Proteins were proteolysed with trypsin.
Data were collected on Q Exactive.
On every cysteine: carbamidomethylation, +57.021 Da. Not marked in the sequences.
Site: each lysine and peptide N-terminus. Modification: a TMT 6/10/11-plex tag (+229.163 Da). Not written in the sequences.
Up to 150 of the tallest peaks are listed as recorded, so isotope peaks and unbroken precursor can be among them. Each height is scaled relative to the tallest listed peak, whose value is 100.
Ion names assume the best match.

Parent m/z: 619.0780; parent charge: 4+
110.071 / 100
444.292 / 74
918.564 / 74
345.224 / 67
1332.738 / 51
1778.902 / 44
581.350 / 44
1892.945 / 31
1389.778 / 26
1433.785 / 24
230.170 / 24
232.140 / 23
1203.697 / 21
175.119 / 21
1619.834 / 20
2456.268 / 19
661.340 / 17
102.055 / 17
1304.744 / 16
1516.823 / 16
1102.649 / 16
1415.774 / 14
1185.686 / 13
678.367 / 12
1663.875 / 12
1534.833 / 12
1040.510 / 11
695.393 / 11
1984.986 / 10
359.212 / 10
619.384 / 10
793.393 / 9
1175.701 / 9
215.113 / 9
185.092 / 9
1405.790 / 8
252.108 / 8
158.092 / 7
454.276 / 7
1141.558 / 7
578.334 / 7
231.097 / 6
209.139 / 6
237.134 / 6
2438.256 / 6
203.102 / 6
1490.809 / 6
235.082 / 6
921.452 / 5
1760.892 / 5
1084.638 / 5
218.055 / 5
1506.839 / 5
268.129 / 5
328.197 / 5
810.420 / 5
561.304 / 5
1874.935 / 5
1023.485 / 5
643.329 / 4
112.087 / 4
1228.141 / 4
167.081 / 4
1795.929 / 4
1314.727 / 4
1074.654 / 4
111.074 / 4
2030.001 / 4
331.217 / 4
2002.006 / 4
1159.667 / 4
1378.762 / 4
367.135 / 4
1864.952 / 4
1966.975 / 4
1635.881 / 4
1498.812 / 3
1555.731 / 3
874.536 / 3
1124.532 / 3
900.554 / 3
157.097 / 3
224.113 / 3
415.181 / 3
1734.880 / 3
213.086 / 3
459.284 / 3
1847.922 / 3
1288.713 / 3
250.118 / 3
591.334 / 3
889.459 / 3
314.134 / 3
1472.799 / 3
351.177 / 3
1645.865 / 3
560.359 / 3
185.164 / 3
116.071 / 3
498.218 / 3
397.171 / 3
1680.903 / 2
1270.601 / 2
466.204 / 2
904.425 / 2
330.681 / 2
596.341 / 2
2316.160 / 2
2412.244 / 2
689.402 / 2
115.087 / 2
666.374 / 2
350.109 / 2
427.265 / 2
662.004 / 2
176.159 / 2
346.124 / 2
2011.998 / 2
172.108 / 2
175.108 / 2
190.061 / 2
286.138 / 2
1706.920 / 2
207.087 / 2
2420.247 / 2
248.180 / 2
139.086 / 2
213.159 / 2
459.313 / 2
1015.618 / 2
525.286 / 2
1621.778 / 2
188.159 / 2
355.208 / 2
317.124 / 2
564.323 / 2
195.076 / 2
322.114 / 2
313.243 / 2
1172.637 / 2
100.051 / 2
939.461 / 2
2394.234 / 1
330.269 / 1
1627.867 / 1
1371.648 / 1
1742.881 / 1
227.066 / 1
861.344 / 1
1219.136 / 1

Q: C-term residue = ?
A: It is arginine (R).

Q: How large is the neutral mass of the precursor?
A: It is 2472.283 Da, since (m/z − 1.00728) × 4 gives that value.

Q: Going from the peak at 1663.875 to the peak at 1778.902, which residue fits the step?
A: Gap: 115.027 | Match: aspartate (D) | Residue mass: 115.027

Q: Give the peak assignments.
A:
* 175.119 = y1
* 232.140 = y2
* 345.224 = y3
* 444.292 = y4
* 581.350 = y5
* 695.393 = y6
* 810.420 = y7
* 939.461 = y8
* 1040.510 = y9
* 1141.558 = y10
* 1270.601 = y11
* 1371.648 = y12
* 1555.731 = y14
* 359.212 = b1
* 561.304 = b3
* 918.564 = b4
* 1015.618 = b5
* 1102.649 = b6
* 1203.697 = b7
* 1332.738 = b8
* 1433.785 = b9
* 1534.833 = b10
* 1663.875 = b11
* 1778.902 = b12
* 1892.945 = b13
* 2030.001 = b14
* 158.092 = y1-NH3
* 215.113 = y2-NH3
* 328.197 = y3-NH3
* 427.265 = y4-NH3
* 564.323 = y5-NH3
* 678.367 = y6-NH3
* 793.393 = y7-NH3
* 921.452 = y8-H2O
* 1023.485 = y9-NH3
* 1124.532 = y10-NH3
* 900.554 = b4-H2O
* 1084.638 = b6-H2O
* 1185.686 = b7-H2O
* 1314.727 = b8-H2O
* 1415.774 = b9-H2O
* 1516.823 = b10-H2O
* 1645.865 = b11-H2O
* 1760.892 = b12-H2O
* 1874.935 = b13-H2O
* 2011.998 = b14-H2O
* 331.217 = a1
* 1074.654 = a6
* 1175.701 = a7
* 1304.744 = a8
* 1405.790 = a9
* 1506.839 = a10
* 1635.881 = a11
* 1864.952 = a13
* 2002.006 = a14
* 157.097 = PS-CO internal
* 167.081 = PS-H2O internal
* 175.108 = TT-CO internal
* 185.092 = PS internal
* 185.164 = VL-CO internal
* 203.102 = TT internal
* 209.139 = HV-CO internal
* 213.086 = TE-H2O internal
* 213.159 = VL internal
* 224.113 = NH-CO internal
* 231.097 = TE internal
* 237.134 = HV internal
* 252.108 = NH internal
* 268.129 = PST-H2O internal
* 286.138 = PST internal
* 346.124 = TED internal
* 351.177 = NHV internal
* 367.135 = DNH internal
* 415.181 = PSTE internal
* 459.313 = TK internal
* 466.204 = DNHV internal
* 560.359 = TTK internal
* 102.055 = Imm-E
* 110.071 = Imm-H
* 112.087 = Imm-R-NH3
* 230.170 = whole tag
* 111.074 = Imm-H isotope

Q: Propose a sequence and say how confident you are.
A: ETTKPSTETTEDNHVLGR
Confidence in the match: 99%

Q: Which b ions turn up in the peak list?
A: b1, b3, b4, b5, b6, b7, b8, b9, b10, b11, b12, b13 and b14.

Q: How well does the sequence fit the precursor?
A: Against the calculated m/z of 619.0788, the error is -1.3 ppm.

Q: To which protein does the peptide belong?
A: Chromosomal replication initiator protein DnaA (dnaA, P68867), residues 96 to 113; the same sequence is also encoded elsewhere (other genes: 2).

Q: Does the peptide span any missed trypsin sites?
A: No.